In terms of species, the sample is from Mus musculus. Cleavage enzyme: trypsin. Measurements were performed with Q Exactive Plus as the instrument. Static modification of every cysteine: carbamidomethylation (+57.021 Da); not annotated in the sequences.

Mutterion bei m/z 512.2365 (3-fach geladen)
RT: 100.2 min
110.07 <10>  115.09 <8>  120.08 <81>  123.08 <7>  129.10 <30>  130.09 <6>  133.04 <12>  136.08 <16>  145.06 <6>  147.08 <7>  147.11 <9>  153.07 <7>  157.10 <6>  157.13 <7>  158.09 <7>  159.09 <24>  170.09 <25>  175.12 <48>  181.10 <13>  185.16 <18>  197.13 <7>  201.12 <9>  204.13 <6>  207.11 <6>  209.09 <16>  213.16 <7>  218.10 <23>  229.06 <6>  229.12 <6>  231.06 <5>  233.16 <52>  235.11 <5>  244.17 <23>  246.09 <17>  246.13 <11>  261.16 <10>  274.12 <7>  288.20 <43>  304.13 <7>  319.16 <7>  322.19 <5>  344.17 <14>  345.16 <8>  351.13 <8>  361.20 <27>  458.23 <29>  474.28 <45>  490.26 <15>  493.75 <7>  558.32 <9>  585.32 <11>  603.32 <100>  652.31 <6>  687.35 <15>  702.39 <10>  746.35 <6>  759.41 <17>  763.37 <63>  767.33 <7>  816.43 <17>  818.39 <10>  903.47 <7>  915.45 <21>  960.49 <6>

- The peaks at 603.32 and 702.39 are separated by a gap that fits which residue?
  The step is 99.07; valine (V) has residue mass 99.07 and matches it.

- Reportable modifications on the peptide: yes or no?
  Nope.

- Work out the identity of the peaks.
  175.12 → y1
361.20 → y2
474.28 → y3
603.32 → y4
702.39 → y5
759.41 → y6
816.43 → y7
903.47 → y8
960.49 → y9
246.09 → b2
345.16 → b3
158.09 → y1-NH3
344.17 → y2-NH3
585.32 → y4-H2O
229.06 → b2-NH3
218.10 → a2
159.09 → imm(W)

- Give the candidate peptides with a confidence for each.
  #1 NMVDDGSGGVEIWR | 99%